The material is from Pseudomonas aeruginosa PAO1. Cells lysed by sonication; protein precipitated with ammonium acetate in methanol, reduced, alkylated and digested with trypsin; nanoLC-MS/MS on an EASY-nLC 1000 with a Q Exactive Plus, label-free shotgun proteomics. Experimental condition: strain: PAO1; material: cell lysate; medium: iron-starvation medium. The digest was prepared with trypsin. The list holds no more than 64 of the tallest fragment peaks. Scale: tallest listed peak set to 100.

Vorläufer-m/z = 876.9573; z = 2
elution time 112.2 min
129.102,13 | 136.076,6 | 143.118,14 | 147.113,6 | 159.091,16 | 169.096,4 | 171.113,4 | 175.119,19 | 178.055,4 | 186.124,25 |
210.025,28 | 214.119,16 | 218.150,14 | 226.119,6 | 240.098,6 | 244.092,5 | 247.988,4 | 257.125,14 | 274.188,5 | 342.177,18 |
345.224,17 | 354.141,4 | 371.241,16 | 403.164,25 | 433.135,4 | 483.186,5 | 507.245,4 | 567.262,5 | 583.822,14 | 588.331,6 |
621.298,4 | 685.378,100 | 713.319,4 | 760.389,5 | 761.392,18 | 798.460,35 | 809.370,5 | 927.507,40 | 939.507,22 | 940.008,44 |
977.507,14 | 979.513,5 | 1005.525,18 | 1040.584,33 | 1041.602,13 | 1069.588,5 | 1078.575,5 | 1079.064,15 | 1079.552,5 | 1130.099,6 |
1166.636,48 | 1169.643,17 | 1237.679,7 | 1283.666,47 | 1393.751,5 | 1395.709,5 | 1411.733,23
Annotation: y1 +R = 175.119, y2 +V = 274.188, y3 +A = 345.224, y5 +GW = 588.331, y6 +P = 685.378, y7 +L = 798.460, y8 +E = 927.507, y9 +L = 1040.584, y10 +E = 1169.643, y11 +N = 1283.666, y12 +Q = 1411.733, b2 +NV = 214.119, b3 +Q = 342.177, b6 +QNE = 713.319, y13-H2O++ = 761.392, b7-NH3 = 809.370, a2 = 186.124, int. AV-CO = 143.118, int. AV = 171.113, int. NE = 244.092, int. QQ = 257.125, imm(W) = 159.091
Top candidate: NVQQNELELPGWAVR
Confidence: secure
PTMs: none | Formula: C77H121N23O24 | Error: +2.6 ppm | Explained intensity: 55% | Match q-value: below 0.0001 | Protein match: DUF3999 domain-containing protein (PA5113, Q9HU71) | Residues: 325-339 | Protein's organism: Pseudomonas aeruginosa | Precursor neutral mass: 1751.900 Da